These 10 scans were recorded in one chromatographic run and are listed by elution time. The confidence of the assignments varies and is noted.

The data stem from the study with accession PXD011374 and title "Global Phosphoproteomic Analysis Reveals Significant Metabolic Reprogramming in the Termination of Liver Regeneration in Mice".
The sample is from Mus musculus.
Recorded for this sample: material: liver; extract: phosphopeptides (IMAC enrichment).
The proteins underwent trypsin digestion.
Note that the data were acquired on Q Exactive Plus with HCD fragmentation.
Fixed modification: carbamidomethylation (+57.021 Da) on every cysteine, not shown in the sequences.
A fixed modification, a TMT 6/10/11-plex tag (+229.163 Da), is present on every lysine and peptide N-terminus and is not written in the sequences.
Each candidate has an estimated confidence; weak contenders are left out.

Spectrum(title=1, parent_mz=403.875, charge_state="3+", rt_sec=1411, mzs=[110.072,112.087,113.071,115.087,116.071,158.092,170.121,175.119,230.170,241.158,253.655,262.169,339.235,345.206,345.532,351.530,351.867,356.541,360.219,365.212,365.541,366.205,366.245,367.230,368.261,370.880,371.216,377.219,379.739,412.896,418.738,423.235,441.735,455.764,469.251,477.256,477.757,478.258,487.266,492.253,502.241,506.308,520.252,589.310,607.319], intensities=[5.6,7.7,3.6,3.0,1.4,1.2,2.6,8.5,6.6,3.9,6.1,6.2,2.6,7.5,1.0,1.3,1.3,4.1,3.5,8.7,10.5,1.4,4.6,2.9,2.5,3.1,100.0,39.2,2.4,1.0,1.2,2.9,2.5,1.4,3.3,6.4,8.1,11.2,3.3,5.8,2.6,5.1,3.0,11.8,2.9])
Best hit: HRPS(ph)FTR (high, 99%)
Share of listed intensity explained: 56%
Bond coverage: 4 of 6
Fragment annotation: 175.119: y1, 423.235: y3, 367.230: b1, 262.169: b2²⁺, 158.092: y1-NH3, 492.253: y4-H3PO4, 589.310: y5-H3PO4, 506.308: b2-NH3, 253.655: b2-NH3²⁺, 345.206: b4-H3PO4²⁺, 418.738: b5-H3PO4²⁺, 339.235: a1, 371.216: precursor-H3PO4³⁺, 110.072: immonium H, 112.087: immonium R-NH3, 230.170: cleaved tag

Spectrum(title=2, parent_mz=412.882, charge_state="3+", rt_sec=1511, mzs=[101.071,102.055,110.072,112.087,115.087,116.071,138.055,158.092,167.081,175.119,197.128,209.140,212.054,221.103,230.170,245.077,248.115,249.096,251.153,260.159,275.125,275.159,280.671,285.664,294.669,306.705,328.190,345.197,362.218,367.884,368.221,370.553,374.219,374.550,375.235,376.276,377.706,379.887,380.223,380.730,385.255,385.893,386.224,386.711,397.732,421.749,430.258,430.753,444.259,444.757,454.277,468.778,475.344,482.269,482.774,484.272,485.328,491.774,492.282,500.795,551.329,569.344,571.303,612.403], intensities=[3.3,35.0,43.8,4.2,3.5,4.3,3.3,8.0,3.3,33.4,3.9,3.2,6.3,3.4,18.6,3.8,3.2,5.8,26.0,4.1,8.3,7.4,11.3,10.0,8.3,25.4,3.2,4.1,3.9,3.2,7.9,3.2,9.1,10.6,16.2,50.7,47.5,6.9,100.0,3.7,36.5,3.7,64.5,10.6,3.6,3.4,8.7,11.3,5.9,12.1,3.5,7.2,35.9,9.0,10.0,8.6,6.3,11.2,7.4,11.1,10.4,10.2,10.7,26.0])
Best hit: DRSPS(ph)PLR (fairly high, 95%)
Share of listed intensity explained: 39%
Bond coverage: 5 of 7
Fragment annotation: 175.119: y1, 385.255: y3, 345.197: b1, 251.153: b2²⁺, 294.669: b3²⁺, 158.092: y1-NH3, 454.277: y4-H3PO4, 551.329: y5-H3PO4, 397.732: y7-H3PO4²⁺, 484.272: b2-NH3, 571.303: b3-NH3, 285.664: b3-H2O²⁺, 377.706: b5-H3PO4²⁺, 482.774: b7-H3PO4²⁺, 380.223: precursor-H3PO4³⁺, 112.087: immonium R-NH3, 230.170: cleaved tag

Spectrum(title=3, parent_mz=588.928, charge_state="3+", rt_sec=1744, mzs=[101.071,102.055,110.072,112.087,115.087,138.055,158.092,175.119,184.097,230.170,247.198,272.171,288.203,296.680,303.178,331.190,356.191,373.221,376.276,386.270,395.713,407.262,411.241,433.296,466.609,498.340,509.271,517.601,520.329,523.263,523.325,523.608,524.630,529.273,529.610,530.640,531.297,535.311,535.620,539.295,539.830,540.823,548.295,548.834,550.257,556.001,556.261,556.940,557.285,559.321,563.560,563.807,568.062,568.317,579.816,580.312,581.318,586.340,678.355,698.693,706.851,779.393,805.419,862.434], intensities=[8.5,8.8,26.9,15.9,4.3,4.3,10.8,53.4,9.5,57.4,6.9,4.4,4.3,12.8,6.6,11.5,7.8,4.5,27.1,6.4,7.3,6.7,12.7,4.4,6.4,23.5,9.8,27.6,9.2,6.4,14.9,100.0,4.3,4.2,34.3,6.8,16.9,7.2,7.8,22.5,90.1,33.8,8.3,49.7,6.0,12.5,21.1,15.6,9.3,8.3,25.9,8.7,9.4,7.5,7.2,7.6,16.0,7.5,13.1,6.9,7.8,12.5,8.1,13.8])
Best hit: RHS(ph)S(ph)ETFSAPTR (fairly high, 90%) / RHS(ph)SET(ph)FSAPTR (very low, 10%)
Localization is not certain.
Share of listed intensity explained: 27%
Bond coverage: 7 of 11
Fragment annotation for the first candidate: 175.119: y1, 373.221: y3, 531.297: y5, 678.355: y6, 779.393: y7, 386.270: b1, 523.325: b2, 158.092: y1-NH3, 356.191: y3-NH3, 296.680: b3-H3PO4²⁺, 556.261: precursor-H3PO4³⁺, 102.055: immonium E, 110.072: immonium H, 112.087: immonium R-NH3, 230.170: cleaved tag

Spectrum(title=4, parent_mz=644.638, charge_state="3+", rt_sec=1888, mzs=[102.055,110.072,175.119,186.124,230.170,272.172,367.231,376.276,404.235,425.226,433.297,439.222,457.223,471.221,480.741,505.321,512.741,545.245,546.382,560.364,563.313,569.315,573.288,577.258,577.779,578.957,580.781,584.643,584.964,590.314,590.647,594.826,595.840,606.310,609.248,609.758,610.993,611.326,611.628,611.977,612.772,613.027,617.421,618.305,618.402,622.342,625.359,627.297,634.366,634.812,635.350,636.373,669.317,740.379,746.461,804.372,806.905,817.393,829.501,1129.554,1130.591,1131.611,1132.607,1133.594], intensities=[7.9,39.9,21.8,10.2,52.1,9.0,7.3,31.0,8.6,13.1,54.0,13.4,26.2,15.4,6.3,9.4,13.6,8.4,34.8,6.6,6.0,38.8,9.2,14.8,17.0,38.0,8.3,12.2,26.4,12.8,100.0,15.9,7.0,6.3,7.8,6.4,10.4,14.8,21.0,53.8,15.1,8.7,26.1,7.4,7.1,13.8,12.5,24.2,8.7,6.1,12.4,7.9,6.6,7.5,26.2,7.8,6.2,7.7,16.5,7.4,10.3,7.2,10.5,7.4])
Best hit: SSPSM(ox)S(ph)HM(ox)EALGK (low, 50%) / SSPS(ph)M(ox)SHM(ox)EALGK (low, 40%) / SS(ph)PSM(ox)SHM(ox)EALGK (very low, 10%)
Localization is not certain.
Fragment annotation for the first candidate: 376.276: y1, 433.297: y2, 546.382: y3, 617.421: y4, 746.461: y5, 404.235: b2, 829.501: y6-CH4SO, 804.372: b6-H3PO4, 471.221: b7-H3PO4²⁺, 611.977: precursor-H3PO4³⁺, 102.055: immonium E, 110.072: immonium H, 230.170: cleaved tag

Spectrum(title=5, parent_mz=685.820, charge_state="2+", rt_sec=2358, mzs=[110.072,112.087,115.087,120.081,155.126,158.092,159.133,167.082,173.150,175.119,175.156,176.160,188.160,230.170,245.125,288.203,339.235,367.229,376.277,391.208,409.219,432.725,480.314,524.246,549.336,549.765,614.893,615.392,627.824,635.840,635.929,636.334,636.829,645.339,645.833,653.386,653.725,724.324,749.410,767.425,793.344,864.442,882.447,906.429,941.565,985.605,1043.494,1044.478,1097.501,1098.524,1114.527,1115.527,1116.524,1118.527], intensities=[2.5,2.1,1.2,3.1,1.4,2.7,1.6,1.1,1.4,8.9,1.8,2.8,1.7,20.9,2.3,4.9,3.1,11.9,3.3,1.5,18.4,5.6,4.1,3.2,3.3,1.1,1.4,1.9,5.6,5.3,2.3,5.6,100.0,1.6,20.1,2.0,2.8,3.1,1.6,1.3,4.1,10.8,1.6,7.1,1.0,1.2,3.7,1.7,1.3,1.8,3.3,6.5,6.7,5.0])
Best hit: HLS(ph)AEDFSR (high, 99%)
Share of listed intensity explained: 67%
Bond coverage: 6 of 8
Fragment annotation: 175.119: y1, 409.219: y3, 524.246: y4, 724.324: y6, 367.229: b1, 480.314: b2, 158.092: y1-NH3, 245.125: y2-NH3, 391.208: y3-H2O, 793.344: y7-H3PO4, 906.429: y8-H3PO4, 549.336: b3-H3PO4, 749.410: b5-H3PO4, 864.442: b6-H3PO4, 432.725: b6-H3PO4²⁺, 339.235: a1, 636.829: precursor-H3PO4²⁺, 110.072: immonium H, 112.087: immonium R-NH3, 120.081: immonium F, 230.170: cleaved tag

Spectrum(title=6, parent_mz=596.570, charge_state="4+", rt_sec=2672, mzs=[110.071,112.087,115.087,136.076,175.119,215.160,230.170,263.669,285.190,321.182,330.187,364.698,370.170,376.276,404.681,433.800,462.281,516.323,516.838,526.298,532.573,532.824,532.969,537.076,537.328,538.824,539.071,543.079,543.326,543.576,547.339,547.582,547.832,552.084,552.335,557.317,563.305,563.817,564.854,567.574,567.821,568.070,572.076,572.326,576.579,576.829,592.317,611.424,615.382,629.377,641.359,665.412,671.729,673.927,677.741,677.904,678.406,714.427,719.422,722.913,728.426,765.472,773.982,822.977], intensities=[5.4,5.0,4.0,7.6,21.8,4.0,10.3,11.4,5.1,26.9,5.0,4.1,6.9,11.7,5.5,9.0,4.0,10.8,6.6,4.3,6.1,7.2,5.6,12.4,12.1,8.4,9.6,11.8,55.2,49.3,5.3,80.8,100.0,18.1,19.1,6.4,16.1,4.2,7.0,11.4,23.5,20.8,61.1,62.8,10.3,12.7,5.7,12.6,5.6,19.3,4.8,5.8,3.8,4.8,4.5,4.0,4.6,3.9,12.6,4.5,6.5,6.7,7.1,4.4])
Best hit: RAS(ph)DSLSARPS(ph)VRPLLLR (fairly high, 85%)
Share of listed intensity explained: 30%
Bond coverage: 5 of 17
Fragment annotation: 175.119: y1, 611.424: y5, 433.800: y7²⁺, 722.913: y12²⁺, 822.977: y14²⁺, 370.170: b4²⁺, 516.838: y9-H3PO4²⁺, 557.317: y9-NH3²⁺, 673.927: y12-H3PO4²⁺, 773.982: y14-H3PO4²⁺, 263.669: b3-H3PO4²⁺, 641.359: b4-H3PO4, 321.182: b4-H3PO4²⁺, 364.698: b5-H3PO4²⁺, 404.681: b5-H2O²⁺, 572.076: precursor-H3PO4⁴⁺, 592.317: precursor-NH3⁴⁺, 112.087: immonium R-NH3, 230.170: cleaved tag, 572.326: precursor-H3PO4⁴⁺ iso1

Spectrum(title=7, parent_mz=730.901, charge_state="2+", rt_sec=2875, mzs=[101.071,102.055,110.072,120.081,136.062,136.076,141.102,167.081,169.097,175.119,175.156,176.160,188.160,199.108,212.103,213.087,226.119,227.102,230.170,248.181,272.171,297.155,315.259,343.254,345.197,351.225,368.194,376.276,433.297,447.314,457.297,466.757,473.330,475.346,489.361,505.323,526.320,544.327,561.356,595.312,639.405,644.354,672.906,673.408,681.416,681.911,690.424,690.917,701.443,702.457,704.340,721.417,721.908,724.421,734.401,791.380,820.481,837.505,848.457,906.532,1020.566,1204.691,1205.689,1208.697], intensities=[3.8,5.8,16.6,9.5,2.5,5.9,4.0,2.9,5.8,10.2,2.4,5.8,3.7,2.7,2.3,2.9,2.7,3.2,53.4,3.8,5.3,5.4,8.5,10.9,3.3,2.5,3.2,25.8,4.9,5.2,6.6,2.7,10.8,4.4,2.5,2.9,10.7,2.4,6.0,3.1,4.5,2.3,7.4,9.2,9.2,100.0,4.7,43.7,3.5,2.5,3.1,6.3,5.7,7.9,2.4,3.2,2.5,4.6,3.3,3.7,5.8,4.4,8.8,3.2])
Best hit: INS(ph)IYNAK (high, 99%)
Share of listed intensity explained: 50%
Bond coverage: 7 of 7
Fragment annotation: 376.276: y1, 447.314: y2, 561.356: y3, 724.421: y4, 837.505: y5, 343.254: b1, 457.297: b2, 544.327: y3-NH3, 820.481: y5-NH3, 906.532: y6-H3PO4, 1020.566: y7-H3PO4, 526.320: b3-H3PO4, 639.405: b4-H3PO4, 315.259: a1, 681.911: precursor-H3PO4²⁺, 136.076: immonium Y, 230.170: cleaved tag

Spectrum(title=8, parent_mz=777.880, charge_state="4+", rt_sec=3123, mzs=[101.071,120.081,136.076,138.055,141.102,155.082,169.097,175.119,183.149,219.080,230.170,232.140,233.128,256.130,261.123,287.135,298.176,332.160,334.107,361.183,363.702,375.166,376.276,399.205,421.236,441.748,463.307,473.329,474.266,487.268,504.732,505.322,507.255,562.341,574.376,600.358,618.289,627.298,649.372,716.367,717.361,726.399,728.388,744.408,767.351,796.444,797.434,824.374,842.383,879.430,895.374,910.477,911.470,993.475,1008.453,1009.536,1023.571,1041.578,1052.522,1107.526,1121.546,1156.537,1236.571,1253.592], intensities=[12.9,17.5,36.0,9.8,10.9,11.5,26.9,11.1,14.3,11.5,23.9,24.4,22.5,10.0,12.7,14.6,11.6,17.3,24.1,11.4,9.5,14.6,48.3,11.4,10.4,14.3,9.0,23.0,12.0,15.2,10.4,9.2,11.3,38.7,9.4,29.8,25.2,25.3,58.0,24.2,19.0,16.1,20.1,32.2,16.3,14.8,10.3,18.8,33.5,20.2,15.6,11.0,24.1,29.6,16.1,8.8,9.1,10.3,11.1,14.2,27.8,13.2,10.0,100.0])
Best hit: TS(ph)SISGPLSPAYTGQVPYNYNQLEGR (low, 45%) / TSS(ph)ISGPLSPAYTGQVPYNYNQLEGR (low, 40%) / T(ph)SSISGPLSPAYTGQVPYNYNQLEGR (very low, 10%)
Localization is not certain.
Fragment annotation for the first candidate: 175.119: y1, 232.140: y2, 361.183: y3, 474.266: y4, 716.367: y6, 879.430: y7, 993.475: y8, 1156.537: y9, 1253.592: y10, 627.298: y10²⁺, 842.383: b6, 1052.522: b8, 1236.571: y10-NH3, 618.289: y10-H2O²⁺, 487.268: b3-H3PO4, 600.358: b4-H3PO4, 767.351: b5-H2O, 744.408: b6-H3PO4, 824.374: b6-H2O, 1041.578: b9-H3PO4, 1121.546: b9-H2O, 141.102: int(PA-CO), 155.082: int(GP), 169.097: int(PA), 233.128: int(PY-CO), 256.130: int(SPA), 261.123: int(PY), 287.135: int(TGQ), 298.176: int(PLS), 332.160: int(PAY), 375.166: int(PYN), 101.071: immonium Q, 136.076: immonium Y, 230.170: cleaved tag

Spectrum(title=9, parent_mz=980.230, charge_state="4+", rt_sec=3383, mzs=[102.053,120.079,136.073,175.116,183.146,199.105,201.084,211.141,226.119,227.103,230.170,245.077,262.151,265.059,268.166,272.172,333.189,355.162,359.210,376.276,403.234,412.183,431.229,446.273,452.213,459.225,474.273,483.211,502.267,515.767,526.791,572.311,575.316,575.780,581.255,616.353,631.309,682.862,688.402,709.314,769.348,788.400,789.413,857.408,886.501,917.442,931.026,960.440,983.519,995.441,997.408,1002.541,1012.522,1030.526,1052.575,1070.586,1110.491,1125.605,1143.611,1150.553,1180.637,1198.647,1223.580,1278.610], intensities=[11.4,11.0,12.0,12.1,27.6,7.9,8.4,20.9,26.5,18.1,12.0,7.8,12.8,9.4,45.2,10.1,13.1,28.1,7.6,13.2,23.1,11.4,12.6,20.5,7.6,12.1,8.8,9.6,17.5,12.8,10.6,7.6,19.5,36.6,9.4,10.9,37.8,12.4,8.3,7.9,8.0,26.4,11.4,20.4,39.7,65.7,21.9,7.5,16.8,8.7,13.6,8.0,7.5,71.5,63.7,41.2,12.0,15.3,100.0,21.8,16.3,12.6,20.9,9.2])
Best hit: EGSLGDELLPLGYAEPEPQEGASAGAPS(ph)PTLELASR (fairly high, 90%)
Share of listed intensity explained: 66%
Bond coverage: 14 of 35
Fragment annotation: 262.151: y2, 333.189: y3, 446.273: y4, 575.316: y5, 688.402: y6, 886.501: y8, 1150.553: y10, 575.780: y10²⁺, 1278.610: y12, 359.210: b1, 616.353: b4, 788.400: b6, 917.442: b7, 1030.526: b8, 1143.611: b9, 1052.575: y10-H3PO4, 526.791: y10-H3PO4²⁺, 1180.637: y12-H3PO4, 1012.522: b8-H2O, 1125.605: b9-H2O, 226.119: int(PQ), 227.103: int(EP), 245.077: int(DE), 265.059: int(PS(ph)), 268.166: int(PLG), 355.162: int(EPQ), 412.183: int(PQEG), 431.229: int(PLGY), 452.213: int(PEPQ), 502.267: int(PLGYA), 581.255: int(PEPQE), 631.309: int(PLGYAE), 230.170: cleaved tag

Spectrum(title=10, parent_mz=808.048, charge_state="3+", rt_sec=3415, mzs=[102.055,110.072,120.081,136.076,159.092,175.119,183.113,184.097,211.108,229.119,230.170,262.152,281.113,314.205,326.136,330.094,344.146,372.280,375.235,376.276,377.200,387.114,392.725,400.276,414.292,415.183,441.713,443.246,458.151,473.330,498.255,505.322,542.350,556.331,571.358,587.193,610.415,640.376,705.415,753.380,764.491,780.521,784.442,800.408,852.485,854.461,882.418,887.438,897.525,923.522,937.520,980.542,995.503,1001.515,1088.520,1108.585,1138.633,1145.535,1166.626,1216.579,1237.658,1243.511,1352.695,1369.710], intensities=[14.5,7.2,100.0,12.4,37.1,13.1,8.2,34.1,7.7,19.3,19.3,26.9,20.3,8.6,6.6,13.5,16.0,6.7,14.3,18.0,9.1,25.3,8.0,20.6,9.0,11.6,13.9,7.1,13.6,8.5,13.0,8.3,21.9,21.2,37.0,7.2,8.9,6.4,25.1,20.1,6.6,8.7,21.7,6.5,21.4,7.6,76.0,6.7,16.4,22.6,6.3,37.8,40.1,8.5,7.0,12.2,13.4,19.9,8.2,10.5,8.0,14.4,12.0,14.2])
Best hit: SGS(ph)IVELLAGGGSSCS(ph)PVLSR (medium, 75%) / S(ph)GSIVELLAGGGSSCS(ph)PVLSR (very low, 20%)
Localization is not certain.
Fragment annotation for the first candidate: 175.119: y1, 262.152: y2, 375.235: y3, 571.358: y5, 1243.511: y12, 753.380: b5, 882.418: b6, 995.503: b7, 1108.585: b8, 640.376: y6-H3PO4, 800.408: y7-H3PO4, 887.438: y8-H3PO4, 1088.520: y11-H3PO4, 1145.535: y12-H3PO4, 1216.579: y13-H3PO4, 443.246: b3-H3PO4, 556.331: b4-H3PO4, 784.442: b6-H3PO4, 897.525: b7-H3PO4, 102.055: immonium E, 230.170: cleaved tag